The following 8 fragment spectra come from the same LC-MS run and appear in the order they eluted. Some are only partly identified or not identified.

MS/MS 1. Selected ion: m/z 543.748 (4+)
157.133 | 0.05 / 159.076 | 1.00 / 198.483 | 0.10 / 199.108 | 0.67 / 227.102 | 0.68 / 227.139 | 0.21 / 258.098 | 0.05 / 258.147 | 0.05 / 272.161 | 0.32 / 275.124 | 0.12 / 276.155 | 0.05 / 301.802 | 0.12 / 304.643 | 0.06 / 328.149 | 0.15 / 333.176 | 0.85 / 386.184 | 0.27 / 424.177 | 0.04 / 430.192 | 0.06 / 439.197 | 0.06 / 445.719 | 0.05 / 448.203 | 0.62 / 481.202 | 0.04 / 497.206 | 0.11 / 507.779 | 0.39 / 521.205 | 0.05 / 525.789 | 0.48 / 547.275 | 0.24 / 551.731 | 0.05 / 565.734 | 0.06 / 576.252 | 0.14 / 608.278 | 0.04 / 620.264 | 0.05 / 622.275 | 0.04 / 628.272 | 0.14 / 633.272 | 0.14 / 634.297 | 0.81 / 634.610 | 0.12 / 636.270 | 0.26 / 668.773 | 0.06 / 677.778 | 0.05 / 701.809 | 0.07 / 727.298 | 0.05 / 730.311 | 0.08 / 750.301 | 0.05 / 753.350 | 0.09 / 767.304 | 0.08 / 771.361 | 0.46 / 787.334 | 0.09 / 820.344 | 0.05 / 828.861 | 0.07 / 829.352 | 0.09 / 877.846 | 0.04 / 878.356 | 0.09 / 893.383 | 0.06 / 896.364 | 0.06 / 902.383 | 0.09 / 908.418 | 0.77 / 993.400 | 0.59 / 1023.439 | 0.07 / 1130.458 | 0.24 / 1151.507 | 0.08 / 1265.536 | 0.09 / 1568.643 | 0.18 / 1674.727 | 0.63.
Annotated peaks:
  159.076 b2
  333.176 y3
  634.297 y6
  908.418 y8
  227.102 int. PE
  199.108 int. PE-CO
  1674.727 y16
  448.203 y4
  771.361 y7
  272.161 b3
  386.184 y7++
  636.270 int. PETNGH
  547.275 y5
  328.149 int. PET
  576.252 y11++
  633.272 y12++
  275.124 int. HH
  753.350 b8-NH3
  902.383 y17++
  787.334 y15++
  829.352 y16-NH3++
  1265.536 y12
  1151.507 y11
  730.311 y14++
  701.809 y13++
  1023.439 y9
  828.861 y16-H2O++
  893.383 y17-H2O++
  430.192 y4-H2O
  276.155 y2
  258.147 y2-H2O
Top candidate: SALPETNGHNGADHHSVN(+0.98)GEK 99%

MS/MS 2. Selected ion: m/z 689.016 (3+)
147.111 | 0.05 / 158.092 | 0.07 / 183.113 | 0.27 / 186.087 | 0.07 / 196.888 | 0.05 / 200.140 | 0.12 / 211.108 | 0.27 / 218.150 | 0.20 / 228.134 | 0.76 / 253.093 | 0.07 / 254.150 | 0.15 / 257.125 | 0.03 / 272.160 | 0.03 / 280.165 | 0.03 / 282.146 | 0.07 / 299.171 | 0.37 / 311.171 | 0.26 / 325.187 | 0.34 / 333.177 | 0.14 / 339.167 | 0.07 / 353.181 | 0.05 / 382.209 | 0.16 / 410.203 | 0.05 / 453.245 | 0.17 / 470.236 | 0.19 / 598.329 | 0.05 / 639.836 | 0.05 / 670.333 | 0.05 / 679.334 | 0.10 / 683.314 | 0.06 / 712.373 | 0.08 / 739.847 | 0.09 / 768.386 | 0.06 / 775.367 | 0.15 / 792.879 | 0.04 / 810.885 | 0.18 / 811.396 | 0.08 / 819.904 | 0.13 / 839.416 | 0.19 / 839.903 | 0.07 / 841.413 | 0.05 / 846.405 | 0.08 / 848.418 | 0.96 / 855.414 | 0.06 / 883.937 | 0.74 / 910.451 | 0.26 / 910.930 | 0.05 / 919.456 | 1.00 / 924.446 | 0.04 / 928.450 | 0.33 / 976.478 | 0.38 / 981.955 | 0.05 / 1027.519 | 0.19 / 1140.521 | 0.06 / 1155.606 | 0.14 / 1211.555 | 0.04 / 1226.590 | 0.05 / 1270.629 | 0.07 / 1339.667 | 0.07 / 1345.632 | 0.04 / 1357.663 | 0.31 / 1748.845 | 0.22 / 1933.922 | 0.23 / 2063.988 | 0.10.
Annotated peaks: none
Top candidate: unidentified

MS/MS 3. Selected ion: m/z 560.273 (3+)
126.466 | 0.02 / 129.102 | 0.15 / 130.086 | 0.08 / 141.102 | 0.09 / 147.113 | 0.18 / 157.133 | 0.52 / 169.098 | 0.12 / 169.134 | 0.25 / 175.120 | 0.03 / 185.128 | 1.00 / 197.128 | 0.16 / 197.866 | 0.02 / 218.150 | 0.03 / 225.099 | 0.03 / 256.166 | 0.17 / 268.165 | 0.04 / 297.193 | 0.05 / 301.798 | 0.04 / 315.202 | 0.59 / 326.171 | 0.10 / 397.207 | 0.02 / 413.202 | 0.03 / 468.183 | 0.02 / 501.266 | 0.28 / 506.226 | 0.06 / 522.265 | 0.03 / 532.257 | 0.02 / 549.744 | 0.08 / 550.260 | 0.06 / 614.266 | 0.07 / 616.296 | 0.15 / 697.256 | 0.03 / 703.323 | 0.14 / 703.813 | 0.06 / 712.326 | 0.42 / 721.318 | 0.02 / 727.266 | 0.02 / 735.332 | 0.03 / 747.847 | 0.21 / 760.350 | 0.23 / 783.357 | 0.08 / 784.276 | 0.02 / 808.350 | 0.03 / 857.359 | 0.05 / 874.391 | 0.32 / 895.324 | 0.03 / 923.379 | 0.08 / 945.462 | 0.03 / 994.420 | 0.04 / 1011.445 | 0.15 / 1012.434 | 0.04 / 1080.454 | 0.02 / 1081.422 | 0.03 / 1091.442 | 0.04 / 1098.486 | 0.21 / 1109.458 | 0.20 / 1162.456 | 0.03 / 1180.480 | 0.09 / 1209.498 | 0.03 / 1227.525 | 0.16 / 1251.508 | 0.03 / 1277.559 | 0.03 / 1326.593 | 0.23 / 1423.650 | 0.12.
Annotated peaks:
  185.128 b2
  315.202 y3
  157.133 a2
  712.326 y14++
  874.391 y9
  501.266 y5
  169.134 int. PV-CO
  1326.593 y13
  760.350 y8
  747.847 y15++
  1098.486 y11
  147.113 y1
  256.166 b3
  197.128 int. PV
  1227.525 y12
  616.296 y6
  129.102 y1-H2O
  1011.445 y10
  703.323 y7
  169.098 int. AP
  1423.650 y14
  326.171 int. PVE
  141.102 int. AP-CO
  130.086 y1-NH3
  783.357 y16++
  549.744 y11++
  614.266 y12++
  550.260 int. PVESH
  506.226 y10++
  703.813 y14-NH3++
  857.359 y9-NH3
  297.193 y3-H2O
  994.420 y10-NH3
  268.165 int. APV
  225.099 int. SH
  1209.498 y12-H2O
  413.202 int. PVES
  218.150 y2
  468.183 int. ESHN
  397.207 int. APVE
  532.257 b11++
Top candidate: IAAPVESHNGSN(+0.98)GEPAK 99%

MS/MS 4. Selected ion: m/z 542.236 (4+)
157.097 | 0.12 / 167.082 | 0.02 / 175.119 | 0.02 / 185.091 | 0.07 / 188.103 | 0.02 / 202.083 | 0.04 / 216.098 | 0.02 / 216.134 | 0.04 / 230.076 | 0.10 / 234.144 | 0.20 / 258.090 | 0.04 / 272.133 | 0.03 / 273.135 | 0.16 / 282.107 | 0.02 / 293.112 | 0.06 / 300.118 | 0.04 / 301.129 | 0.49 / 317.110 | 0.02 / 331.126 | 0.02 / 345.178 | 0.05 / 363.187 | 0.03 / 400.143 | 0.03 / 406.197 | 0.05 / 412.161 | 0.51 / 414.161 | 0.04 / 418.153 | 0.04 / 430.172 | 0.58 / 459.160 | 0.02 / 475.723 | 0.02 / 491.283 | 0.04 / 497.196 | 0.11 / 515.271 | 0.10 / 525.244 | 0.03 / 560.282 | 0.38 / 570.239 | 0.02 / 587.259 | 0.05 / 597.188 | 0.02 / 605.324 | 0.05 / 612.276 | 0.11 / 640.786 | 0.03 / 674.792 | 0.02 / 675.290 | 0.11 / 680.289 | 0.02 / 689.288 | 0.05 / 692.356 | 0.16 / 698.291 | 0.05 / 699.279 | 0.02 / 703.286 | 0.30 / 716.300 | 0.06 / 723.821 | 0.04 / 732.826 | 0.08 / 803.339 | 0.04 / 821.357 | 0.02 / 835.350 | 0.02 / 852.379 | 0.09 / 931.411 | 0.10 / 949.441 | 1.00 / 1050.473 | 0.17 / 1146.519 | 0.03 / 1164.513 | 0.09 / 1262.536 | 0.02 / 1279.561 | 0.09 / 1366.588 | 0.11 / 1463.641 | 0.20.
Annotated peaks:
  949.441 y8
  430.172 b3
  412.161 b3-H2O
  301.129 b2
  703.286 b5
  1463.641 y13
  234.144 y2
  273.135 a2
  692.356 y6
  157.097 int. PS-CO
  1366.588 y12
  675.290 y12-NH3++
  230.076 int. N(+0.98)N
  1279.561 y11
  852.379 y7
  185.091 int. PS
  716.300 int. PC(+57.02)SNKE
  293.112 int. YE
  406.197 int. YEL
  587.259 int. PC(+57.02)SNK
  345.178 y3-H2O
  605.324 y5
  300.118 int. PSN(+0.98)
  414.161 int. PSN(+0.98)N
  258.090 int. C(+57.02)P
  202.083 int. SN
  216.134 y2-H2O
  418.153 int. SN(+0.98)NT
  491.283 y4
  803.339 y14-H2O++
  363.187 y3
  1146.519 y10-H2O
  525.244 b4-H2O
  272.133 b4++
  1262.536 y11-NH3
  317.110 int. SN(+0.98)N
  216.098 int. NT
  331.126 int. N(+0.98)NT
  282.107 int. PSN(+0.98)-H2O
  674.792 y12-H2O++
  167.082 int. PS-H2O
  188.103 int. NT-CO
Top candidate: HYELC(+57.02)PSN(+0.98)NTPC(+57.02)SNKESK 85%; alternatively HYELC(+57.02)PSNN(+0.98)TPC(+57.02)SNKESK 15%

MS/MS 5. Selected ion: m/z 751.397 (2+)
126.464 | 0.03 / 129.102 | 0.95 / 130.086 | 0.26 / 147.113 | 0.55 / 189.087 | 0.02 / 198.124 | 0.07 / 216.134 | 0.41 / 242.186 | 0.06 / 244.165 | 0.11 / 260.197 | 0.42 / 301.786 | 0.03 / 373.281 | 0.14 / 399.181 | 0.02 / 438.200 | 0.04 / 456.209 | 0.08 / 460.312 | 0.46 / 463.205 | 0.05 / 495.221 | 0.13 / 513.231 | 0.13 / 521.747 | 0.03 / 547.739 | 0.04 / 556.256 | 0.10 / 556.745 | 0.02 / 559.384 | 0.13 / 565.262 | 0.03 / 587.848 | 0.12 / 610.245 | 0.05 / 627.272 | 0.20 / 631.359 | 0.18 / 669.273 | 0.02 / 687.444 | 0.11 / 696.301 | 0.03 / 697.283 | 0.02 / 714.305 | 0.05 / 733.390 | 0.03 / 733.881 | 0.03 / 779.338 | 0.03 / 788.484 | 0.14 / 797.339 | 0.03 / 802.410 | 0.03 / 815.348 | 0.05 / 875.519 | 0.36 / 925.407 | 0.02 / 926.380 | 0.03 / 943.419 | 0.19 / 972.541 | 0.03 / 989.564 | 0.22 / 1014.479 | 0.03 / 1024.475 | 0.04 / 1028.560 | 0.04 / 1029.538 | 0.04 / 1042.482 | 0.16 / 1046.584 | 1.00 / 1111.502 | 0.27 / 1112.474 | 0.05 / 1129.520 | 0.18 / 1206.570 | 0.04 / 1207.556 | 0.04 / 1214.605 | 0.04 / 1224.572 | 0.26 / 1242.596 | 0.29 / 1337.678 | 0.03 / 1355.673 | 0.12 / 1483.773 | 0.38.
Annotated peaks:
  1046.584 y10
  129.102 y1-H2O
  147.113 y1
  460.312 y4
  260.197 y2
  216.134 int. SK
  875.519 y8
  1242.596 b12
  1111.502 b11-H2O
  1224.572 b12-H2O
  130.086 y1-NH3
  989.564 y9
  627.272 b6
  943.419 b9
  1129.520 b11
  631.359 y12++
  1042.482 b10
  788.484 y7
  373.281 y3
  559.384 y5
  513.231 b5
  495.221 b5-H2O
  587.848 y11++
  1355.673 b13
  687.444 y6
  556.256 b11-H2O++
  456.209 b4
  198.124 int. SK-H2O
  242.186 y2-H2O
  610.245 b6-NH3
  463.205 b9-H2O++
  714.305 b7
  1112.474 b11-NH3
  815.348 b8
  1214.605 a12
  438.200 b4-H2O
  1024.475 b10-H2O
  521.747 b10++
  926.380 b9-NH3
  565.262 b11++
  797.339 b8-H2O
  1337.678 b13-H2O
  696.301 b7-H2O
  1014.479 a10
  972.541 y9-NH3
  556.745 b11-NH3++
  697.283 b7-NH3
  189.087 int. ST
  925.407 b9-H2O
Top candidate: (-18.01)-EESKGNSTQVSLIK 70%

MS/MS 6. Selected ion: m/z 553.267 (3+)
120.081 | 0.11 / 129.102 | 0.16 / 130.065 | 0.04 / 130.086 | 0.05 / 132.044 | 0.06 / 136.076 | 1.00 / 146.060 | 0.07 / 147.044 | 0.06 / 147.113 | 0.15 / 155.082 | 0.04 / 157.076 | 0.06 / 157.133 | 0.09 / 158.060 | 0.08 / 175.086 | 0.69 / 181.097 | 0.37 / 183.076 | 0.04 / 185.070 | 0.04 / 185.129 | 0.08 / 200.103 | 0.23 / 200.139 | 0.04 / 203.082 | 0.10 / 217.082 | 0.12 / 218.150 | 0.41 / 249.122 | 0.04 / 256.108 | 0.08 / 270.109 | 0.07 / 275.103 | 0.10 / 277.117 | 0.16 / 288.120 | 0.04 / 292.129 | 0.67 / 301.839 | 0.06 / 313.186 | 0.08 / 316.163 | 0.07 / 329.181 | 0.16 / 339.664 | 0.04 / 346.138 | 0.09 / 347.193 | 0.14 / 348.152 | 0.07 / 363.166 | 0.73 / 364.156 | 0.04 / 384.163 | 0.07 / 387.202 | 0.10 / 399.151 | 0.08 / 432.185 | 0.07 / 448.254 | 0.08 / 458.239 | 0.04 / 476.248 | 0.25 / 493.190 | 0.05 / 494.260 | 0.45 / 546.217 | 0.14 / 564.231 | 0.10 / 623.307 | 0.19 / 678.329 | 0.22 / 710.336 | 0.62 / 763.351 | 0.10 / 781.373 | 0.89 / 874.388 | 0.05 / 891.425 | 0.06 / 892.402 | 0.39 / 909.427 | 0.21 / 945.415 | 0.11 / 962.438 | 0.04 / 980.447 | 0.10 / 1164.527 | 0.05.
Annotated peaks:
  136.076 immonium Y
  781.373 y7
  363.166 b3
  292.129 b2
  710.336 y6
  494.260 y4
  218.150 y2
  892.402 y8-NH3
  476.248 b4
  200.103 int. QA
  678.329 b5
  909.427 y8
  623.307 y5
  129.102 y1-H2O
  329.181 y3-H2O
  277.117 int. EF
  147.113 y1
  347.193 y3
  217.082 int. SE
  120.081 immonium F
  387.202 int. ALW(+15.99)
  275.103 b2-NH3
  157.133 int. AL-CO
  346.138 b3-NH3
  448.254 a4
  313.186 int. QAL
  185.129 int. AL
  348.152 int. FEA
  270.109 int. ASE-H2O
  316.163 int. LW(+15.99)
  891.425 y8-H2O
  1164.527 b10
  493.190 int. SEFE
  130.086 y1-NH3
  200.139 y2-H2O
  249.122 int. EF-CO
  458.239 b4-H2O
  288.120 int. ASE
Top candidate: YQALW(+15.99)AQASEFEAK 75%

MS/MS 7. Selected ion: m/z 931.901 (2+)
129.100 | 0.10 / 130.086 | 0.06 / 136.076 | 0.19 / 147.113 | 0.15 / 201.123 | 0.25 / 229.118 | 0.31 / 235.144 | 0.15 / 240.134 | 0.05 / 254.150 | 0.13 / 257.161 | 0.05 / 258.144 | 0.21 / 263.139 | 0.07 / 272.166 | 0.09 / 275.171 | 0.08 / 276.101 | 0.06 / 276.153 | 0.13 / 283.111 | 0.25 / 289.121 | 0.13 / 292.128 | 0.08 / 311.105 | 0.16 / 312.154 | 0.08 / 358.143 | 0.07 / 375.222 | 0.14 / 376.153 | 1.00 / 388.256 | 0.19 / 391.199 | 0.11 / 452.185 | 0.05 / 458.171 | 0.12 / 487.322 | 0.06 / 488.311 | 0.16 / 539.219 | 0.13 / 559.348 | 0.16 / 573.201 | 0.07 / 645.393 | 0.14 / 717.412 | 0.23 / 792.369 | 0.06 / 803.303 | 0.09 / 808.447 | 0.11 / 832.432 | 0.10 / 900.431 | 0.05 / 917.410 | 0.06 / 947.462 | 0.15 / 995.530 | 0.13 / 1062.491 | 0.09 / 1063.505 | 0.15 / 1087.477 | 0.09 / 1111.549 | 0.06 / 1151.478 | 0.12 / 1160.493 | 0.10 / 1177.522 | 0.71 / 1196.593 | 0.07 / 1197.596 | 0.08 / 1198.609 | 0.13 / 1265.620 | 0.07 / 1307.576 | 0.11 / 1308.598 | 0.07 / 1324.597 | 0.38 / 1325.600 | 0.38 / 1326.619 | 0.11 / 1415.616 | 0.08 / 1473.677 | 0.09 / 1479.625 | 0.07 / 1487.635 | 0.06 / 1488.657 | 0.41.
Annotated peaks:
  376.153 b3
  1177.522 y11
  1325.600 y12 M+1
  1324.597 y12
  229.118 b2
  283.111 int. M(+15.99)Y-CO
  201.123 a2
  717.412 y7
  258.144 y2-H2O
  136.076 immonium Y
  488.311 y4
  311.105 int. M(+15.99)Y
  559.348 y5
  947.462 y9
  147.113 y1
  375.222 y3
  276.153 y2
  539.219 b4
  458.171 int. M(+15.99)YF
  1307.576 y12-NH3
  1160.493 y11-NH3
  129.100 y1-H2O
  832.432 y8
  1062.491 y10
  312.154 b3-CH4SO
  358.143 b3-H2O
  573.201 int. M(+15.99)YFN(+0.98)
  1487.635 y13
  130.086 y1-NH3
Top candidate: DIM(+15.99)YFN(+0.98)DDDGTALVEK 98%

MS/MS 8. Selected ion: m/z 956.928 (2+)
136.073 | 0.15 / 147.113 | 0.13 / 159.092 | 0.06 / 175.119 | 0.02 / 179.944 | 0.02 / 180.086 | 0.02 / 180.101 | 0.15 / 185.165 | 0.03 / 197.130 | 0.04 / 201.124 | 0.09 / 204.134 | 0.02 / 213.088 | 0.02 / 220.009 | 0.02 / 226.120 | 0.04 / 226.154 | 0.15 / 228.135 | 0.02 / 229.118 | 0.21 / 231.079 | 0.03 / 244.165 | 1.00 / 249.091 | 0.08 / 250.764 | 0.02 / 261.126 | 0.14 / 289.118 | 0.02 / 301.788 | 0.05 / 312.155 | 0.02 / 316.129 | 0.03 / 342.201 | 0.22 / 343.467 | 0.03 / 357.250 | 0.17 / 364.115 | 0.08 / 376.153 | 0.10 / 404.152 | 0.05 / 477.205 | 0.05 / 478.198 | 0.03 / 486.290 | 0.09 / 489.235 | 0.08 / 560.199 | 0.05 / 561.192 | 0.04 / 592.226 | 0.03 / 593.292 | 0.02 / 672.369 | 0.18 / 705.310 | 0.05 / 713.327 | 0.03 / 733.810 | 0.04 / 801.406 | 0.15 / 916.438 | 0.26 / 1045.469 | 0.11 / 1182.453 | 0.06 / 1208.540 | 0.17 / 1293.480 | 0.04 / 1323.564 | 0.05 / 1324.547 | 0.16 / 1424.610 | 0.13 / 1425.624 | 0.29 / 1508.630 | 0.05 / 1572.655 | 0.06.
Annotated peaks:
  244.165 y2
  916.438 y7
  342.201 b3
  229.118 b2
  672.369 y5
  1208.540 y9
  357.250 y3
  801.406 y6
  226.154 y2-H2O
  261.126 int. IM(+15.99)
  147.113 y1
  1424.610 y11
  1045.469 y8
  376.153 int. DIM(+15.99)
  201.124 a2
  486.290 y4
  489.235 b4
  249.091 int. M(+15.99)T
  364.115 int. M(+15.99)TD
  159.092 immonium W
  705.310 b6
  1323.564 y10
  560.199 int. EN(+0.98)EW
  316.129 int. EW
  231.079 int. M(+15.99)T-H2O
Top candidate: IDIM(+15.99)TDYEN(+0.98)EWEIPK 99%

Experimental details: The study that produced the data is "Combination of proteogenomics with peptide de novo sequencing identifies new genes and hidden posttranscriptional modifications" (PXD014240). The sample derives from Sordaria macrospora. Mycelium ground in liquid nitrogen, buffer extraction, ethanol precipitation, trypsin or GluC digestion; fractionated peptides on Ultimate 3000 nanoLC with Q Exactive HF, or unfractionated on Orbitrap Fusion Lumos for label-free quantification and PRM; PEAKS searches. Sample conditions: strain: R19027 (wild type); genotype: wild type; genome: PRJNA391581; material: mycelium; time: 7 days; medium: BMM liquid medium; method: trypsin digestion, pH 8. The sample was digested using trypsin.